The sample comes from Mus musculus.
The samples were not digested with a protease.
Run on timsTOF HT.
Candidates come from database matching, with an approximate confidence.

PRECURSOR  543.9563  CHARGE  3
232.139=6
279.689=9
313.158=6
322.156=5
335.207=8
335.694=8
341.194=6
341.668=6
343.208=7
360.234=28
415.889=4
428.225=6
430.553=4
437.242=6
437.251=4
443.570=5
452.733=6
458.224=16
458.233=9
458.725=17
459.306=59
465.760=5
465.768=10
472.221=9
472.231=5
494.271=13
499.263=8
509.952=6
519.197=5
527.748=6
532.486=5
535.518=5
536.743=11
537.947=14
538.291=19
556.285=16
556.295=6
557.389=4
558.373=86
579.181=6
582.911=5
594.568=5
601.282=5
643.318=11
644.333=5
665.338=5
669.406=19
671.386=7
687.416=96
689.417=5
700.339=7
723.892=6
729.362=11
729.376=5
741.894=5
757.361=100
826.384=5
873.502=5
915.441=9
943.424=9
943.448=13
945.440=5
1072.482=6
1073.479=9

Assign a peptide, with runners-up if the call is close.
#1 (+42.01)-AARSAGSGGWEVVKRG	0.99

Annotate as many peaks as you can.
  232.139 y2
  360.234 y3
  459.306 y4
  558.373 y5
  279.689 y5++
  687.416 y6
  873.502 y7
  437.251 y7++
  465.760 y8++
  494.271 y9++
  341.194 b3
  428.225 b4
  499.263 b5
  556.285 b6
  643.318 b7
  322.156 b7++
  700.339 b8
  757.361 b9
  943.448 b10
  472.221 b10++
  1072.482 b11
  536.743 b11++
  343.208 y3-NH3
  669.406 y6-H2O
  335.207 y6-H2O++
  335.694 y6-NH3++
  313.158 b7-H2O++
  341.668 b8-H2O++
  527.748 b11-H2O++
  729.362 a9
  915.441 a10
  537.947 parent-H2O+++

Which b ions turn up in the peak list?
b3, b4, b5, b6, b7, b8, b9, b10 and b11.

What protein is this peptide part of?
Transmembrane protein 214 (Tmem214, Q8BM55), residues 2 to 17.